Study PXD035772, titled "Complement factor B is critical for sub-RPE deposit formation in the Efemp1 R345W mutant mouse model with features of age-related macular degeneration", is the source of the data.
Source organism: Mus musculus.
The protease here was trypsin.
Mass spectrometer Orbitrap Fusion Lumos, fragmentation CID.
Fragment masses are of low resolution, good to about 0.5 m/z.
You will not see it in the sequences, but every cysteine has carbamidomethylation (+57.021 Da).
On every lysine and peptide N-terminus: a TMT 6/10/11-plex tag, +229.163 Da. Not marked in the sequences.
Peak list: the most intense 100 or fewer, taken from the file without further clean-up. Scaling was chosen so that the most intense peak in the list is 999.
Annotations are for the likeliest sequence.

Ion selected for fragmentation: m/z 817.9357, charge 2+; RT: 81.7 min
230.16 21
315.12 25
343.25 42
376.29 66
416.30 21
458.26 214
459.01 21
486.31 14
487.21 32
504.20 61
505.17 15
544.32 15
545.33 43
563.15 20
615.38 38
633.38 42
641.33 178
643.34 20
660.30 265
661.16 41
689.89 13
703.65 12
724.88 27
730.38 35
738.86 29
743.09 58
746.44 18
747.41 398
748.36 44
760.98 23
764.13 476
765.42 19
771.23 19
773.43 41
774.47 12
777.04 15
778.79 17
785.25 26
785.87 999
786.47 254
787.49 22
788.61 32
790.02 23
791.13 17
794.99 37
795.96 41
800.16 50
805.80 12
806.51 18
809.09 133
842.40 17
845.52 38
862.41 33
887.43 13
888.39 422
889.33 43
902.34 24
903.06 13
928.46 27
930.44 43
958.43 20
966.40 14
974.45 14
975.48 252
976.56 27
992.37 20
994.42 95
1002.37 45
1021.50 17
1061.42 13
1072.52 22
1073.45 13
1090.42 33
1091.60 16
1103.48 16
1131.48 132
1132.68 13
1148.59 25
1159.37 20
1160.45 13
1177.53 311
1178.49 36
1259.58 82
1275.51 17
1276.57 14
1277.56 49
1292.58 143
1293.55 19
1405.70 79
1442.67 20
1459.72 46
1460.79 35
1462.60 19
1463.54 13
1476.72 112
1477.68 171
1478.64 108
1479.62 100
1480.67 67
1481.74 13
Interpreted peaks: 376.29 y1 +K; 504.20 y2 +Q; 633.38 y3 +E; 747.41 y4 +N; 862.41 y5 +D; 975.48 y6 +L; 1090.42 y7 +D; 1177.53 y8 +S; 1292.58 y9 +D; 343.25 b1 +I; 458.26 b2 +D; 545.33 b3 +S; 660.30 b4 +D; 773.43 b5 +L; 888.39 b6 +D; 1002.37 b7 +N; 1131.48 b8 +E; 1259.58 b9 +Q; 487.21 y2-NH3; 615.38 y3-H2O; 730.38 y4-NH3; 1072.52 y7-H2O; 315.12 a1; 809.09 precursor-H2O 2+; 505.17 y2 isotope; 661.16 b4 isotope; 748.36 y4 isotope; 774.47 b5 isotope; 889.33 b6 isotope; 976.56 y6 isotope; 1091.60 y7 isotope; 1178.49 y8 isotope; 1293.55 y9 isotope
Top candidate: IDSDLDNEQK (confidence 0.99)
Formula: C63[13C]8H117N15[15N]2O26; Calculated mass: 1633.8565 Da; Bond coverage: 9 of 9; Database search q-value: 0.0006; Stretches of unproven order: none